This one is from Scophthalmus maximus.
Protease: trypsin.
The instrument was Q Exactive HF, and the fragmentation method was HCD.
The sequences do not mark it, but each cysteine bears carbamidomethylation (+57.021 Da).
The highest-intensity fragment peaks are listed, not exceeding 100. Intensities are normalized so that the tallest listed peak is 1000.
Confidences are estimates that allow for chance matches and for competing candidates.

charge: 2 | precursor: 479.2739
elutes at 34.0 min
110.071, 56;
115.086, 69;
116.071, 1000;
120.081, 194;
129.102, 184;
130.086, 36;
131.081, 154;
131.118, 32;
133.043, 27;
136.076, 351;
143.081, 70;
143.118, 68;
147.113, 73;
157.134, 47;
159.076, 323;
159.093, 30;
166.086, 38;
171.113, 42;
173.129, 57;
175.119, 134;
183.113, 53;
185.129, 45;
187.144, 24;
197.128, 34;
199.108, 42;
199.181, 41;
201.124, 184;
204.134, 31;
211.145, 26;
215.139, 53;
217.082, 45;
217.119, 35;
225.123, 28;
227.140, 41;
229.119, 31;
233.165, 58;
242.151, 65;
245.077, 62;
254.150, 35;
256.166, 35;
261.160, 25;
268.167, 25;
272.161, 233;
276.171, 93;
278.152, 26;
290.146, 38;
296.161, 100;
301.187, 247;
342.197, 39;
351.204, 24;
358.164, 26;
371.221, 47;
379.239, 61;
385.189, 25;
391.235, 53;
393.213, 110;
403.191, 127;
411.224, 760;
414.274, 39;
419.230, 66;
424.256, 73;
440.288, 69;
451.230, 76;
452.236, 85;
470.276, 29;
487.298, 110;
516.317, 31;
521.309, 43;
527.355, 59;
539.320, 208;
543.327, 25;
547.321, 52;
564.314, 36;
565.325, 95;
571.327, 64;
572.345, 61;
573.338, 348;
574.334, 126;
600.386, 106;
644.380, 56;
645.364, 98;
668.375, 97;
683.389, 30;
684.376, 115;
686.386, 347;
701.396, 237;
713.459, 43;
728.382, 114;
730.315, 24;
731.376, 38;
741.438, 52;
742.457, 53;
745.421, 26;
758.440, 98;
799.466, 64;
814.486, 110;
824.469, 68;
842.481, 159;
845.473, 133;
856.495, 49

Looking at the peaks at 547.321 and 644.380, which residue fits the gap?
Difference 97.059, in line with proline (P) (residue mass 97.053).

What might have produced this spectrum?
TGLFKPPTP
Confidence: 0.99

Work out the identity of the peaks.
116.071 y1, 411.224 y4, 686.386 y6, 159.076 b2, 272.161 b3, 539.320 y5, 120.081 immonium F, 842.481 b8, 131.081 a2, 814.486 a8, 393.213 y4-H2O, 296.161 y3-H2O, 668.375 y6-H2O, 276.171 int FK, 424.256 int KPPT, 143.118 int GL-CO, 824.469 b8-H2O, 419.230 b4, 799.466 y7, 644.380 b6, 391.235 y7-H2O++, 741.438 b7, 547.321 b5, 856.495 y8, 371.221 b7++, 521.309 y5-H2O, 171.113 int GL, 199.108 y2-H2O, 217.119 y2, 254.150 b3-H2O, 470.276 int FKPP, 261.160 y5-H2O++

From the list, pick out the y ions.
y1, y2, y4, y5, y6, y7 and y8.